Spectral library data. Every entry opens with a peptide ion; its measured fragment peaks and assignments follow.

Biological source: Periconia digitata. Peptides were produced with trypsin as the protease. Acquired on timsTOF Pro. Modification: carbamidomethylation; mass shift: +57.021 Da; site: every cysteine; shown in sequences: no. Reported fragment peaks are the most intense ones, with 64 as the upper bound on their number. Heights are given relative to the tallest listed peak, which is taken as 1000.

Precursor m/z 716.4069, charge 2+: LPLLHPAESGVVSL
219.131 / 60 = y2
243.129 / 34
318.197 / 54 = y3
395.225 / 36
401.238 / 49
450.281 / 57
451.735 / 33
487.274 / 42
492.246 / 34
501.297 / 35
509.290 / 38
529.345 / 37
543.811 / 104
546.364 / 34
550.802 / 39
553.385 / 44
556.299 / 42
558.817 / 120
566.327 / 40
571.335 / 37
574.364 / 188 = b5
579.245 / 40
594.333 / 83
601.339 / 89
607.849 / 69
622.305 / 77
625.393 / 31
627.843 / 42
632.345 / 39
640.304 / 66
653.376 / 40
664.326 / 46
685.387 / 50
706.856 / 65
719.365 / 39
742.472 / 74 = b7
754.420 / 32
799.444 / 173
800.437 / 66
871.483 / 78 = b8
902.472 / 41
905.486 / 34
912.736 / 29
913.533 / 106
958.573 / 36
962.519 / 31
966.478 / 29
995.521 / 47 = y10
1001.550 / 122
1002.538 / 35
1015.548 / 381 = b10
1026.617 / 35
1057.557 / 37
1086.613 / 30
1105.353 / 39
1114.621 / 1000 = b11
1116.912 / 32
1173.532 / 38
1187.594 / 53
1190.674 / 60
1213.688 / 989 = b12
1300.712 / 307 = b13
1430.715 / 113
1432.804 / 635
How sure: 0.99

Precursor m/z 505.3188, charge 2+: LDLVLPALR
201.130 / 31
213.155 / 24
229.111 / 37
240.814 / 10
269.184 / 18
283.165 / 21
314.205 / 15 = a3
328.183 / 29 = int DLV
338.172 / 17
342.200 / 132 = b3
359.240 / 24 = y3
364.534 / 16
373.769 / 24
377.255 / 32
395.259 / 19
397.876 / 26
413.274 / 24 = a4
423.255 / 34 = b4-H2O
427.312 / 24
439.262 / 33 = y4-NH3
441.264 / 115 = b4
446.293 / 10
456.290 / 608 = y4
456.381 / 11
469.261 / 26
481.334 / 13
509.342 / 26
526.364 / 11
527.357 / 25
551.362 / 49
554.354 / 11 = b5
569.373 / 1000 = y5
580.281 / 12
593.121 / 15
661.303 / 18
666.621 / 18
668.439 / 608 = y6
678.424 / 12
682.288 / 15
714.419 / 48
778.908 / 10
781.524 / 500 = y7
782.311 / 12
896.153 / 14
896.553 / 583 = y8
How sure: 0.99

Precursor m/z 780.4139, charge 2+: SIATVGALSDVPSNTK
355.193 / 84 = b4-H2O
365.221 / 48
428.245 / 52
449.227 / 45 = y4
454.263 / 116 = b5-H2O
471.290 / 49
485.305 / 46
511.282 / 59 = b6-H2O
520.132 / 48
522.267 / 45
529.294 / 79 = b6
535.185 / 51
546.288 / 598 = y5
569.252 / 61
572.781 / 53
582.322 / 295 = b7-H2O
584.324 / 53
586.309 / 81
600.327 / 204 = b7
604.215 / 58
608.227 / 49
646.361 / 65
672.786 / 62
674.772 / 74
677.389 / 119
695.409 / 82 = b8-H2O
730.818 / 70
749.782 / 53
751.290 / 77
751.714 / 53
755.053 / 77
759.799 / 57
760.376 / 244 = y7
762.394 / 103
764.297 / 125
782.311 / 78
782.438 / 109 = b9-H2O
792.324 / 44
796.441 / 51
800.444 / 133 = b9
813.325 / 46
839.328 / 51
847.414 / 793 = y8
912.412 / 58
915.498 / 61
917.440 / 52
960.488 / 361 = y9
996.548 / 92 = b11-H2O
998.550 / 62
1008.456 / 84
1014.544 / 141 = b11
1032.527 / 105
1043.454 / 48
1088.548 / 1000 = y11
1091.574 / 79
1125.406 / 82
1187.632 / 76 = y12
1288.673 / 515 = y13
1291.665 / 52
1301.578 / 151
1359.706 / 212 = y14
1541.808 / 413
1559.821 / 305 = p
1561.792 / 733
How sure: 0.99

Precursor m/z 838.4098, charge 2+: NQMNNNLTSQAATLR
231.075 / 11
343.227 / 51
359.120 / 16
375.153 / 20
389.244 / 36 = y3
456.213 / 15
460.281 / 73 = y4
471.288 / 39
474.140 / 46
517.194 / 27
531.321 / 35 = y5
545.181 / 24
585.203 / 23 = b5-NH3
643.361 / 26
659.382 / 28 = y6
673.236 / 14
674.221 / 57
699.247 / 29 = b6-NH3
708.345 / 28 = y13-H2O++
709.766 / 13
716.270 / 42 = b6
717.863 / 34
726.863 / 12
746.415 / 92 = y7
758.401 / 31
764.339 / 27
777.861 / 18
795.894 / 22
801.301 / 21
803.264 / 41
803.860 / 20
812.332 / 41 = b7-NH3
820.891 / 96
829.358 / 30 = b7
847.459 / 128 = y8
871.474 / 14
872.490 / 79
885.383 / 15
895.376 / 13
896.347 / 34
911.316 / 13
916.354 / 31
960.537 / 35 = y9
1000.521 / 124
1021.278 / 13
1032.374 / 19
1074.588 / 70 = y10
1129.569 / 50
1133.439 / 14
1138.501 / 12
1165.450 / 14
1188.636 / 29 = y11
1202.504 / 11
1302.671 / 66 = y12
1416.658 / 29
1433.702 / 37 = y13
1435.711 / 12
1443.689 / 43
1560.773 / 26
1571.755 / 55
1629.718 / 62
1656.706 / 58
1658.780 / 349
1675.804 / 1000 = p
How sure: 0.99

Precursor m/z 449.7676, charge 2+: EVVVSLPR
166.697 / 12
201.118 / 35
229.113 / 11
255.142 / 17 = y2-NH3
272.166 / 18
285.048 / 13
310.174 / 37 = b3-H2O
327.192 / 13
336.625 / 17
359.261 / 13
385.249 / 27 = y3
391.242 / 12
395.231 / 12
409.238 / 11 = b4-H2O
427.697 / 11
432.205 / 18
454.274 / 35 = y4-H2O
472.283 / 643 = y4
493.272 / 13
568.842 / 12
571.352 / 723 = y5
574.306 / 13
591.355 / 14
622.606 / 12
655.354 / 40
658.426 / 15
670.420 / 1000 = y6
684.301 / 15
688.412 / 19
700.453 / 67
1107.648 / 21
How sure: 0.99